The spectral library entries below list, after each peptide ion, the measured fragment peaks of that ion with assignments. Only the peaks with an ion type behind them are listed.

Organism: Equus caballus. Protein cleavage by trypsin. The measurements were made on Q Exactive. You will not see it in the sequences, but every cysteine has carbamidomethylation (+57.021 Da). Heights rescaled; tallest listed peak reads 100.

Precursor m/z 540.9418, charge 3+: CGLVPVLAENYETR
102.056	17	Imm-E
112.088	4	Imm-R-NH3
133.043	5	a1
136.076	21	Imm-Y
143.118	9	internal-GL-CO
157.134	6	internal-LA-CO
158.093	9	y1-NH3
169.134	15	internal-VP-CO
171.113	5	internal-GL
173.092	9	internal-AE-CO
175.119	25	y1
185.129	6	internal-LA
197.129	14	internal-VP
201.087	11	internal-AE
218.060	22	b2
250.120	5	internal-NY-CO
259.141	8	y2-NH3
276.167	37	y2
278.114	4	internal-NY
293.114	4	internal-YE
303.150	10	a3
310.213	5	internal-LVP
315.129	4	internal-AEN
331.144	100	b3
387.200	4	y3-H2O
402.218	17	a4
405.211	10	y3
407.157	3	internal-ENY
430.213	37	b4
499.271	8	a5
527.266	24	b5
568.273	14	y4
598.339	3	a6
626.335	21	b6
665.290	7	y5-NH3
682.317	29	y5
739.419	4	b7
793.350	7	y6-H2O
794.338	7	y6-NH3
811.360	20	y6
865.369	5	y7-NH3
882.396	35	y7
995.481	12	y8
Probability: 0.99

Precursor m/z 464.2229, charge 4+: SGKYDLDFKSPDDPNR
112.087	5	Imm-R-NH3
120.081	70	Imm-F
136.076	60	Imm-Y
158.092	7	y1-NH3
175.119	37	y1
193.611	18	y3 2+
272.135	13	y2-NH3
289.162	19	y2
328.114	9	internal-PDD
369.187	10	y3-NH3
386.215	100	y3
418.209	7	b4-H2O
436.219	11	b4
478.231	6	internal-DFKS
501.241	11	y4
507.210	5	internal-YDLD
551.247	21	b5
713.321	16	y6
800.353	16	y7
Probability: 0.99